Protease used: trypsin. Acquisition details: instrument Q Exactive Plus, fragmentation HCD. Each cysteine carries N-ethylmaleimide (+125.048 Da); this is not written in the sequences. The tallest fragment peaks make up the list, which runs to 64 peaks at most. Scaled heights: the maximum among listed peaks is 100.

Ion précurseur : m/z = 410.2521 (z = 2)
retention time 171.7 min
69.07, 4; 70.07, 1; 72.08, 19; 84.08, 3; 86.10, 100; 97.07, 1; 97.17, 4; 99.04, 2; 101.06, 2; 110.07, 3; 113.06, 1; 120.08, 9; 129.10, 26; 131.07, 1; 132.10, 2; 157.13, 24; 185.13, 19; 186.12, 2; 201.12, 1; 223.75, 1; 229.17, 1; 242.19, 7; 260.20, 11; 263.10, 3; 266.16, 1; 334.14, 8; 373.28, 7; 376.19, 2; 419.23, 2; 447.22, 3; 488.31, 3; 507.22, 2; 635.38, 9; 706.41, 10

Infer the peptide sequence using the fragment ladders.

The 2+ precursor at m/z 410.2521 corresponds to a neutral mass of 818.490 Da.

y series (read from the C-terminus; start 19.018, water plus a proton):
y1 132.10: +113.08 = L/I
y2 260.20: +128.10 = K
y3 373.28: +113.08 = L/I
y4 488.31: +115.03 = D
y5 635.38: +147.07 = F
y6 706.41: +71.03 = A
Mass difference, last y ion to MH+: 113.09 = L/I

b ions read from the N-terminal end; the starting point is a proton (1.007):
b2 185.13: +184.12 = possibly A + L/I
b4 447.22: +262.09 = possibly D + F, or M + M
Going from the last b ion to the whole peptide (MH+ minus water): 354.27 = an open gap

We match the spectrum to IAFDLKL, calculated mass 818.490 Da. The masses do not tell L from I, so that choice is not read from the ladders.

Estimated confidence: confident, 99%
What each peak is: 84.08 [imm K-NH3] | 86.10 [imm L/I] | 120.08 [imm F] | 132.10 [y1] | 157.13 [a2] | 185.13 [b2] | 242.19 [y2-H2O] | 260.20 [y2] | 263.10 [FD internal] | 334.14 [AFD internal] | 373.28 [y3] | 376.19 [FDL internal] | 419.23 [a4] | 447.22 [b4] | 488.31 [y4] | 635.38 [y5] | 706.41 [y6]